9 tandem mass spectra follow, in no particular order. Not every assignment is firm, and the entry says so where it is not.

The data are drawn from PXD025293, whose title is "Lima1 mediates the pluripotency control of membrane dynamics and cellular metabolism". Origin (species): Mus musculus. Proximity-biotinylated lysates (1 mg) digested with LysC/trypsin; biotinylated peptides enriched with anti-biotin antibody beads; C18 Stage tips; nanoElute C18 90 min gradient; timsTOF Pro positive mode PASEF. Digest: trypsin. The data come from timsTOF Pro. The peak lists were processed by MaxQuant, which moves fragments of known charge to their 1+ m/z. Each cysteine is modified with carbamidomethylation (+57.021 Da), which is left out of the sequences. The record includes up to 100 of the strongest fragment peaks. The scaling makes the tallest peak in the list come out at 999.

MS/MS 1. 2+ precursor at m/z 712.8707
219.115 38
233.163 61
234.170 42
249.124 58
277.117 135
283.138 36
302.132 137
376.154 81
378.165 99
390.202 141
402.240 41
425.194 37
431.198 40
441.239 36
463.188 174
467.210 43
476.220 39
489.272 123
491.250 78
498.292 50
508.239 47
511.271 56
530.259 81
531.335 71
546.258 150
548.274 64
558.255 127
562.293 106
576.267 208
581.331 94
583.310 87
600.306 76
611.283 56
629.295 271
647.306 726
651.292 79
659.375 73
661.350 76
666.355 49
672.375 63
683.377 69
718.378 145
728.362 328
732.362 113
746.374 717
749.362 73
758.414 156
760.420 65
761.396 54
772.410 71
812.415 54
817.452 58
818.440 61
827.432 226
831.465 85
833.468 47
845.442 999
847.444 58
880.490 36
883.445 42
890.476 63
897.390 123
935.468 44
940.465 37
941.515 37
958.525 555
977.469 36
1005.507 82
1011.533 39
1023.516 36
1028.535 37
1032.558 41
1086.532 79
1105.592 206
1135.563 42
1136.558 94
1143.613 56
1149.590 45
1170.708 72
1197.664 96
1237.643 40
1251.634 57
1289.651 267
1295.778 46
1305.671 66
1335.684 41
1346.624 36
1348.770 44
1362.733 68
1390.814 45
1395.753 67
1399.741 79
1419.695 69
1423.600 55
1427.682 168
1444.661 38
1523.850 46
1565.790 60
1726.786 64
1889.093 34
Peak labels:
y4	467.210
b4	463.188
b5	576.267
b6	647.306
b7	746.374
b8	845.442
b9	958.525
b10	1105.592
b12	1335.684
y3-H2O	302.132
y6-H2O	661.350
y7-H2O	760.420
y8-H2O	831.465
y12-H2O	1305.671
b5-H2O	558.255
b6-CH4SO	583.310
b6-H2O	629.295
b7-H2O	728.362
b8-H2O	827.432
a5	548.274
a7	718.378
a8	817.452
internal-FE-CO	249.124
internal-FE	277.117
internal-M[+15.9949]DL	376.154
internal-FET	378.165
internal-LFE	390.202
internal-VLFE	489.272
internal-LFET	491.250
Assignment: TVM[+15.9949]DLAVVLFETA, probability 0.99
Molecular formula: C64H105N13O21S; Explained intensity: 57%; Bonds covered: 8 of 12; Taxon: Mus musculus; Peptide ends: one end was not made by the enzyme; Order not fixed by the main ion series: T1-D4, E11-T12

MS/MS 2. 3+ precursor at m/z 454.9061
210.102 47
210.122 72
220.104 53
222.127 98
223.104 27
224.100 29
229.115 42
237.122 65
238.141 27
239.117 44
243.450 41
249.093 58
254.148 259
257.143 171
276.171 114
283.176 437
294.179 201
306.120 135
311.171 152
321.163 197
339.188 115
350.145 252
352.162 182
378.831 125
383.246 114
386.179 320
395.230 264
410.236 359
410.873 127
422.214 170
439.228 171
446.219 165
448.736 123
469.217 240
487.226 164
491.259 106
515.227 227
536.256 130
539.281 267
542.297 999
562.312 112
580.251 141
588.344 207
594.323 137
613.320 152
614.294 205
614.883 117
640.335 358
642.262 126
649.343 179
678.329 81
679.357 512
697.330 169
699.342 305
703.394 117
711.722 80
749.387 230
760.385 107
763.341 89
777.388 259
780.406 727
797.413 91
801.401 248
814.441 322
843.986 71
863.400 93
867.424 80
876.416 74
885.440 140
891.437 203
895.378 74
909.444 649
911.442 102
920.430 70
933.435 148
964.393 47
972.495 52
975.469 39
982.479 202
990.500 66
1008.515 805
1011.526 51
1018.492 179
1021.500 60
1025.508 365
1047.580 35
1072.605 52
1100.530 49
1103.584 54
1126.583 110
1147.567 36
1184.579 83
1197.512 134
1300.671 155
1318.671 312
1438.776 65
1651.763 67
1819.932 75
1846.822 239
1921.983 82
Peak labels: -
Assignment: unassigned

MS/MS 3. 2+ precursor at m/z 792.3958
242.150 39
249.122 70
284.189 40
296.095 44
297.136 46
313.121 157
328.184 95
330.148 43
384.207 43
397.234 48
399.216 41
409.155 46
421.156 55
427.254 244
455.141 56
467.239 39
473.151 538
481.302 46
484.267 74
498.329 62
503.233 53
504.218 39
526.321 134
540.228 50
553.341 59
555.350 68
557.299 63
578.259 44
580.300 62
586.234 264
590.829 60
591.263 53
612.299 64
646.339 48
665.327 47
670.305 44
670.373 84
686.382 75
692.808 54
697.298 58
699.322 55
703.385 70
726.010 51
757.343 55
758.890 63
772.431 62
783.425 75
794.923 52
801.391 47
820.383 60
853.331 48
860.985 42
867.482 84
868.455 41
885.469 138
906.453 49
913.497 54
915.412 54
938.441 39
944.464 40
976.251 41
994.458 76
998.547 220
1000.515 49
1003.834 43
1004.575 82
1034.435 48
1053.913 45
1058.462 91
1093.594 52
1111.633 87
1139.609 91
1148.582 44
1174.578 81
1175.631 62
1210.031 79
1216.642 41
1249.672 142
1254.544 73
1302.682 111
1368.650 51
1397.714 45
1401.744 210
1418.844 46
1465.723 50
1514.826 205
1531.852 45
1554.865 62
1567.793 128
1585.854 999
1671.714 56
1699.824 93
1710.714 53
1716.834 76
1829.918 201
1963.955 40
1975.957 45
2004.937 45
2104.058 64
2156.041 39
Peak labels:
y2	313.121
y3	473.151
y4	586.234
y5	699.322
y10	1058.462
b4	427.254
b5	526.321
b7	670.373
b10	885.469
b11	998.547
b12	1111.633
y2-CH4SO	249.122
y3-CH4SO	409.155
y3-H2O	455.141
y10-CH4SO	994.458
y12-H2O	1254.544
a5	498.329
internal-VLD	328.184
internal-LCM[+15.9949]	421.156
Assignment: VVLDVGSGTGILCM[+15.9949]F, probability 0.99
Molecular formula: C69H114N16O22S2; Explained intensity: 30%; Bonds covered: 7 of 14; Taxon: Mus musculus; Peptide ends: one end was not made by the enzyme; Order not fixed by the main ion series: V1-D4, G6-S7, G8-G10, M14-F15

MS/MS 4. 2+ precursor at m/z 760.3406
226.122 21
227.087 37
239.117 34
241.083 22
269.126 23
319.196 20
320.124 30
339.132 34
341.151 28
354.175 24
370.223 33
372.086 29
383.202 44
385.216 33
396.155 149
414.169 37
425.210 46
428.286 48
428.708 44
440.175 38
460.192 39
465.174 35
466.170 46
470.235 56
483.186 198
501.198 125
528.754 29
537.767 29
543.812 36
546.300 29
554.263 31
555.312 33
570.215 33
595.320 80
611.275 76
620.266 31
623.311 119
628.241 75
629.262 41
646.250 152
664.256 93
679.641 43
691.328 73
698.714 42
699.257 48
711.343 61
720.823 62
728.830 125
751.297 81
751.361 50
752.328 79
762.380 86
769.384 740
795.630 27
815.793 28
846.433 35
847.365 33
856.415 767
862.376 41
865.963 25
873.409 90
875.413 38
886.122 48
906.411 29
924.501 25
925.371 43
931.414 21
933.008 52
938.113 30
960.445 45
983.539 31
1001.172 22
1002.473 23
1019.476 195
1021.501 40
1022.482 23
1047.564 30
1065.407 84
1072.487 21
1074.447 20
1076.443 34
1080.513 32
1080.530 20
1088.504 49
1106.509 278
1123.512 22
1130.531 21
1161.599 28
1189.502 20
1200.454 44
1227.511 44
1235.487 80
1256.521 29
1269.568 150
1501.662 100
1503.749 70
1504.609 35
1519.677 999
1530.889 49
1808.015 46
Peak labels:
y4	383.202
y5	470.235
y8	769.384
y9	856.415
y9++	428.708
y10	1019.476
y11	1106.509
y12	1269.568
b3	414.169
b4	501.198
b5	664.256
b6	751.297
y11-H2O	1088.504
b3-H2O	396.155
b4-H2O	483.186
b5-H2O	646.250
b11-H2O	1256.521
parent	1519.677
internal-PTTSHV	623.311
Assignment: YSYSYSPTTSHVGA, probability 0.99
Molecular formula: C68H94N16O24; Explained intensity: 56%; Bonds covered: 7 of 13; Taxon: Mus musculus; Peptide ends: one end was not made by the enzyme; Order not fixed by the main ion series: Y1-S2, P7-T9, H11-A14

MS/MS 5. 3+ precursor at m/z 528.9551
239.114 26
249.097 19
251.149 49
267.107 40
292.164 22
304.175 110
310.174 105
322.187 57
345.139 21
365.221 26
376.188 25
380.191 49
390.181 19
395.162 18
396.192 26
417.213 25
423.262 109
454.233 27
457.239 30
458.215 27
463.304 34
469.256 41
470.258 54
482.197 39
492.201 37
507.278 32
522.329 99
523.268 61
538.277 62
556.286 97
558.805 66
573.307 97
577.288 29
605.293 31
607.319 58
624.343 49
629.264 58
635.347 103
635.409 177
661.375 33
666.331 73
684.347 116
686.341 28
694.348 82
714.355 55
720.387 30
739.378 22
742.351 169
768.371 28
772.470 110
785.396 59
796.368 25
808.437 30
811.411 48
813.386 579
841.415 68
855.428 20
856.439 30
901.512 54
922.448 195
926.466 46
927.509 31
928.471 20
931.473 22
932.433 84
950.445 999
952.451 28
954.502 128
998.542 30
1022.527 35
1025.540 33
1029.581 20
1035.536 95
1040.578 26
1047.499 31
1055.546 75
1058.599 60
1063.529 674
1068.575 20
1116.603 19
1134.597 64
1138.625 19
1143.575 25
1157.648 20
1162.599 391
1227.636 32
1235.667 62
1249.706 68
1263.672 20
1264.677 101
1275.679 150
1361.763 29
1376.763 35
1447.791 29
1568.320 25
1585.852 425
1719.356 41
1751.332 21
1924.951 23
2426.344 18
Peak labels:
y2	310.174
y3	423.262
y4	522.329
y5	635.409
y6	772.470
y7	901.512
y9	1116.603
y9++	558.805
y10	1263.672
y11	1376.763
y12	1447.791
b3	322.187
b4	469.256
b5	556.286
b6	684.347
b7	813.386
b8	950.445
b9	1063.529
b10	1162.599
b11	1275.679
y2-H2O	292.164
b3-H2O	304.175
b5-H2O	538.277
b6-H2O	666.331
b7-NH3	796.368
b8-H2O	932.433
b9-H2O++	523.268
a7	785.396
a8	922.448
a9	1035.536
a10	1134.597
internal-EH-CO	239.114
internal-EH-H2O	249.097
internal-HL	251.149
internal-EH	267.107
internal-SQE	345.139
internal-EHL	380.191
internal-HLVI	463.304
internal-SQEH	482.197
Assignment: HALFSQEHLVIYK, probability 0.99
Molecular formula: C75H113N19O19; Explained intensity: 63%; Bonds covered: 11 of 12; Taxon: Mus musculus; Peptide ends: one end was not made by the enzyme; Order not fixed by the main ion series: Y12-K13

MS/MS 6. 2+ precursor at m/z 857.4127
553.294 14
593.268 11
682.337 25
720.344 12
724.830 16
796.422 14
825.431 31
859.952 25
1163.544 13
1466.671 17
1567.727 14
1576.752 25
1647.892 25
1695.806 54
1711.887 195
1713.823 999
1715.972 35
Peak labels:
y5	553.294
y6	682.337
y13	1576.752
b12	1466.671
b12-H2O++	724.830
parent	1713.823
Assignment: HTEIDHWLEFSATK, probability 0.90
Molecular formula: C78H112N20O24; Explained intensity: 72%; Bonds covered: 4 of 13; Taxon: Mus musculus; Peptide ends: one end was not made by the enzyme; Order not fixed by the main ion series: T2-L8, F10-A12, T13-K14

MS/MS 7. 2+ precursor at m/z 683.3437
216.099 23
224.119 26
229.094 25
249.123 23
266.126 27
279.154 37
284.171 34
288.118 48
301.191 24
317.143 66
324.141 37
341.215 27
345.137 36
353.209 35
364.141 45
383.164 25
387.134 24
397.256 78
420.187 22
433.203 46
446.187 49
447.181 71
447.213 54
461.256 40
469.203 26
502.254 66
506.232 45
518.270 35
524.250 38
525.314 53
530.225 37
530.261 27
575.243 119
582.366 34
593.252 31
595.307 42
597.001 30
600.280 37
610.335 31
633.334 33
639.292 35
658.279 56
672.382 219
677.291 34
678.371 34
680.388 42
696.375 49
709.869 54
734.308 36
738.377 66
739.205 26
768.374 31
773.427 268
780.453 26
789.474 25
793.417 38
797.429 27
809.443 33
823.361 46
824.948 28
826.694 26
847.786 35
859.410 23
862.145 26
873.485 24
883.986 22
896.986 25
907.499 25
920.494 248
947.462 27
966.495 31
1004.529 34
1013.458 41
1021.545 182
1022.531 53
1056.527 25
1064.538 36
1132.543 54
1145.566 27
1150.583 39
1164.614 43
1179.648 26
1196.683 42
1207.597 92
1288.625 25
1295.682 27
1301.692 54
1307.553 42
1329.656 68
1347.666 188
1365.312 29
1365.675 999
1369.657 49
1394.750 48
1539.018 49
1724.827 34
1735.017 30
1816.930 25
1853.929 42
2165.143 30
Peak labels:
y2	284.171
y3	397.256
y4	525.314
y5	672.382
y6	773.427
y7	920.494
y8	1021.545
y9	1150.583
y10	1207.597
b3	216.099
b4	345.137
b5	446.187
b6	593.252
y8-NH3	1004.529
y10-H2O++	595.307
b6-H2O	575.243
b8-H2O	823.361
a4	317.143
parent	1365.675
internal-GET	288.118
internal-FTFQ	524.250
Assignment: TGGETFTFQIHK, probability 0.99
Molecular formula: C62H92N16O19; Explained intensity: 48%; Bonds covered: 9 of 11; Taxon: Mus musculus; Peptide ends: one end was not made by the enzyme; Order not fixed by the main ion series: T1-G2, H11-K12

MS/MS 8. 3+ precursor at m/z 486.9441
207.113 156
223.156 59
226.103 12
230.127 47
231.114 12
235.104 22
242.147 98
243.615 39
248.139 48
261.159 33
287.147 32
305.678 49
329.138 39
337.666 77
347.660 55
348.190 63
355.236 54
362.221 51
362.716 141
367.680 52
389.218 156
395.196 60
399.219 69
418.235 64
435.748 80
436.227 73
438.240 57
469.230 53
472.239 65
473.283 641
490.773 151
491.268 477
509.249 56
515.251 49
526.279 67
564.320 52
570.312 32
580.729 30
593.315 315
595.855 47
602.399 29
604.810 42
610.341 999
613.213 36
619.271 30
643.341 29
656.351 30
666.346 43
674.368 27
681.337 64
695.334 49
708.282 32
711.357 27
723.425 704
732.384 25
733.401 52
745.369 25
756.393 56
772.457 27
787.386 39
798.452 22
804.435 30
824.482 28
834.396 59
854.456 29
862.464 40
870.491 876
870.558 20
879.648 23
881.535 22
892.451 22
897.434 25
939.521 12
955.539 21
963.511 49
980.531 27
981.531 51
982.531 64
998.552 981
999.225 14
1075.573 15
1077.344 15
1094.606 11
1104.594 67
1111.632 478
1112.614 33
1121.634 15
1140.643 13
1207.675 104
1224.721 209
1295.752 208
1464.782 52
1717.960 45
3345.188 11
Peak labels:
y4	473.283
y5	610.341
y5++	305.678
y6	723.425
y6++	362.221
y7	870.491
y7++	435.748
y8	998.552
y9	1111.632
y10	1224.721
y11	1295.752
b2	235.104
b3	348.190
y5-NH3	593.315
y8-NH3	981.531
y8-NH3++	491.268
y9-NH3	1094.606
a2	207.113
internal-IQ	242.147
internal-FL	261.159
internal-IIQ	355.236
internal-IQF	389.218
internal-LHGQ	436.227
internal-QFLH	526.279
Assignment: YAIIQFLHGQLR, probability 0.99
Molecular formula: C69H107N19O16; Explained intensity: 70%; Bonds covered: 8 of 11; Taxon: Mus musculus; Peptide ends: one end was not made by the enzyme; Order not fixed by the main ion series: G9-R12

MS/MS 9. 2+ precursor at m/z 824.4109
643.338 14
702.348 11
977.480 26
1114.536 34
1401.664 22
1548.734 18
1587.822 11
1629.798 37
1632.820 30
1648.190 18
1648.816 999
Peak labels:
y9	977.480
y10	1114.536
y12	1401.664
y13	1548.734
Assignment: VFTWHGCSLQLSGR, probability 0.90
Molecular formula: C73H110N22O20S; Explained intensity: 8%; Bonds covered: 4 of 13; Taxon: Mus musculus; Peptide ends: one end was not made by the enzyme; Order not fixed by the main ion series: T3-W4, G6-R14